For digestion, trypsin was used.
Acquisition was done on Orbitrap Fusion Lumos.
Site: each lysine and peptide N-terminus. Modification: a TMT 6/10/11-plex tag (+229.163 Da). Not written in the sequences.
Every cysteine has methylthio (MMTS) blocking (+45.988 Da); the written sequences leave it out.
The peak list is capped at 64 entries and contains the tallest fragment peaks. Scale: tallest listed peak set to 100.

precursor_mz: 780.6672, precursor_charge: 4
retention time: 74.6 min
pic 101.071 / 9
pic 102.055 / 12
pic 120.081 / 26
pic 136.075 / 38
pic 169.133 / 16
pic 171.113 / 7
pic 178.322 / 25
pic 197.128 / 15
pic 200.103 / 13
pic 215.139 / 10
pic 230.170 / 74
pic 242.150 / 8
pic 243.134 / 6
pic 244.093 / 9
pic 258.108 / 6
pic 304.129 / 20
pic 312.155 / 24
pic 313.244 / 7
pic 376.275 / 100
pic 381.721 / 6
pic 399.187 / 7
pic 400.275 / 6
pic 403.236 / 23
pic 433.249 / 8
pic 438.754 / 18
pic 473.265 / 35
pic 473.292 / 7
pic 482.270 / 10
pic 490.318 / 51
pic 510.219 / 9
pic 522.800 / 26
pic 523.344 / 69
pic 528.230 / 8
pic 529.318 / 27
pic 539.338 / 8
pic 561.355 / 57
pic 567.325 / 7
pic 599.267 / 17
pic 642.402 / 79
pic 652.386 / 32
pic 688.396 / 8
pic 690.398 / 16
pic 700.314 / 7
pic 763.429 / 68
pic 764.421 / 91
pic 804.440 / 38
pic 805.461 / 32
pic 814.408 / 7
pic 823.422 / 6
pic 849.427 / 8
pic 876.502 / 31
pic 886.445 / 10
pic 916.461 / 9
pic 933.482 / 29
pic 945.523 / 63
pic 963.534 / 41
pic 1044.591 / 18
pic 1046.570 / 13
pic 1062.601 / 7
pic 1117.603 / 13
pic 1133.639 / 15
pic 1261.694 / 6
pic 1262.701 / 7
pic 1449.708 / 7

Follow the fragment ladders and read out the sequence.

A neutral mass of 3118.640 Da follows from the precursor at m/z 780.6672 with charge 4+.

The y ladder begins at 19.018 (water plus a proton) and is read from the C-terminus:
y1 376.275: +357.257 = K(+229.16)
y2 490.318: +114.043 = N
y3 561.355: +71.037 = A
y4 690.398: +129.043 = E
y5 804.440: +114.042 = N
y6 933.482: +129.042 = E
y7 1046.570: +113.088 = L/I
y8 1117.603: +71.033 = A
MH+ exceeds the last y ion by 2002.04, corresponding to a gap that this step does not resolve

With a proton (1.007) as the starting point, the b ladder from the N-terminus reads:
b2 400.275: +399.268 = a gap, perhaps A + V, or G + L/I, after taking off the terminal +229.16
b3 529.318: +129.043 = E
b4 642.402: +113.084 = L/I
b5 805.461: +163.059 = Y
b6 876.502: +71.041 = A
b7 963.534: +87.032 = S
b8 1062.601: +99.067 = V
b9 1133.639: +71.038 = A
b10 1261.694: +128.055 = Q

Given the precursor mass, the b ion at 1261.694 and the y ion at 1117.603 break bonds that are 741.36 apart: a gap that this step does not resolve

Putting the steps together: {399.268}ELYASVAQ{741.36}ALENEANK. This is not a full sequence. I and L are not distinguished.

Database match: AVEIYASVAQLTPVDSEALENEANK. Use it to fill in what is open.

The gap of 399.268 is (+229.16)-AV, calculated 399.268.
The gap of 741.36 is LTPVDSE, calculated 741.354.
The whole peptide comes to 3118.644 Da, against 3118.640 measured.

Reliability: 0.99
Ions assigned:
m/z 101.071: imm. Q
m/z 102.055: imm. E
m/z 136.075: imm. Y
m/z 169.133: PV-CO internal
m/z 171.113: VA internal
m/z 197.128: PV internal
m/z 200.103: AQ internal
m/z 215.139: LT internal
m/z 230.170: tag ion
m/z 242.150: QL internal
m/z 243.134: EI internal
m/z 244.093: EN internal
m/z 312.155: PVD internal
m/z 376.275: y1+
m/z 399.187: PVDS internal
m/z 400.275: b2+
m/z 473.292: y2-NH3+
m/z 490.318: y2+
m/z 528.230: PVDSE internal
m/z 529.318: b3+
m/z 561.355: y3+
m/z 599.267: PVDSEA internal
m/z 642.402: b4+
m/z 690.398: y4+
m/z 804.440: y5+
m/z 805.461: b5+
m/z 814.408: y13-NH3++
m/z 876.502: b6+
m/z 916.461: y6-NH3+
m/z 933.482: y6+
m/z 945.523: b7-H2O+
m/z 963.534: b7+
m/z 1044.591: b8-H2O+
m/z 1046.570: y7+
m/z 1062.601: b8+
m/z 1117.603: y8+
m/z 1133.639: b9+
m/z 1261.694: b10+
m/z 1262.701: b10+ 13C